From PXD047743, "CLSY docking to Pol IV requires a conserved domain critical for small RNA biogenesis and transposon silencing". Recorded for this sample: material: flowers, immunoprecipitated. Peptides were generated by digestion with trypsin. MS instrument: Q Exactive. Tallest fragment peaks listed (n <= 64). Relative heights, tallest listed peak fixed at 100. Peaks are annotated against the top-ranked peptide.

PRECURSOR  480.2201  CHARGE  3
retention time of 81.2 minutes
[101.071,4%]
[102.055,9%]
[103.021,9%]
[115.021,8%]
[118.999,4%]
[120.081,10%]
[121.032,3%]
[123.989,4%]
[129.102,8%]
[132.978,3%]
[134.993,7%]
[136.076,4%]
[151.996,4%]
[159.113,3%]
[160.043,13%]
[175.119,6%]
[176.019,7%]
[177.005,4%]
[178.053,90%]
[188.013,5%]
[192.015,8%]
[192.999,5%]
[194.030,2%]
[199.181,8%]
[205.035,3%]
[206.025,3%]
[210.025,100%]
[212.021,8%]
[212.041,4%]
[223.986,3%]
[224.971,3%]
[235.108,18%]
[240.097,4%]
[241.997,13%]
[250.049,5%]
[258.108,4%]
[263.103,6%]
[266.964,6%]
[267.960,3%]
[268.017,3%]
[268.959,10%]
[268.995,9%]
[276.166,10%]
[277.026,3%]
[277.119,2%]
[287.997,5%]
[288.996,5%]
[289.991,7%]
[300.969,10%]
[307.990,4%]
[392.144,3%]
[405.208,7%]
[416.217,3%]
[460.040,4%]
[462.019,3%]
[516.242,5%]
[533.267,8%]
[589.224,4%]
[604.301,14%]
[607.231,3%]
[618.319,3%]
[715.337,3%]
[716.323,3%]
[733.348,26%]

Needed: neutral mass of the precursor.
Neutral mass: 1437.638 Da; formula: (m/z − 1.00728) × 3.

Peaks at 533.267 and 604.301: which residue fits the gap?
Spacing 71.034 -> alanine (A), residue mass 71.037.

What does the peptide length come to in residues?
12 residues long.

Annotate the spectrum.
y1 at 175.12; y2 at 276.17; y3 at 405.21; y4 at 533.27; y5 at 604.30; y6 at 733.35; b2 at 263.10; b3 at 392.14; b5 at 607.23; y4-NH3 at 516.24; y6-H2O at 715.34; y6-NH3 at 716.32; b5-H2O at 589.22; a2 at 235.11; Q immonium at 101.07; E immonium at 102.06; F immonium at 120.08

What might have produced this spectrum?
DFEQSVEAQETR, probability 99%